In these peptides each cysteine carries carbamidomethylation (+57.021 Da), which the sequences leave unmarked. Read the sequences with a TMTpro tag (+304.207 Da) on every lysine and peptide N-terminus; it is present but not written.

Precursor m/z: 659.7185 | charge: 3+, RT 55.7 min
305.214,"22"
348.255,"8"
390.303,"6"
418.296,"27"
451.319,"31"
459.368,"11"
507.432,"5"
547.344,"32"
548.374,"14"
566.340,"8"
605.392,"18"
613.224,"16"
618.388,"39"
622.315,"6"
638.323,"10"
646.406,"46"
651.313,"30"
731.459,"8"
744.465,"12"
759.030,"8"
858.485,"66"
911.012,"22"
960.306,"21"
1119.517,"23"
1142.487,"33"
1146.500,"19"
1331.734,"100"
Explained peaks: 451.319 is y1 +K, 548.374 is y2 +P, 605.392 is y3 +G, 1331.734 is y9, 418.296 is b1 +L, 547.344 is b2 +E, 646.406 is b3 +V, 858.485 is b5 +PD, 744.465 is y4-NH3, 390.303 is a1, 305.214 is cleaved tag
Plausible peptides: {"LEVPDMNIRGPK": 0.99}
Theoretical neutral mass: 1976.1374 Da | Mass error: -1.9 ppm | Matched intensity: 59% | Cleavages seen: 7 of 11 | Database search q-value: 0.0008 | Protein's organism: Homo sapiens

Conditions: The sample comes from Homo sapiens. The study asks how cancer-associated fibroblasts make EML4-ALK-driven non-small cell lung cancer cells resistant to ALK kinase inhibitors. Cell-type-specific labelling with amino acid precursors (CTAP) was combined with TMTpro 16-plex expression proteomics to compare cancer cells in monoculture and in coculture with fibroblasts, treated with vehicle (DMSO) or an ALK inhibitor, with 4 replicates each. All runs here are high-pH fractions of one multiplexed pool. Conditions of this sample: run type: fraction series; extract: whole proteome (no phospho-enrichment); tmt channels: vehicle (DMSO) or ALK inhibitor (AL1), monoculture or coculture with fibroblasts, 4 replicates each; fraction: 19. Cleaved with trypsin. Mass spectrometer used: Q Exactive.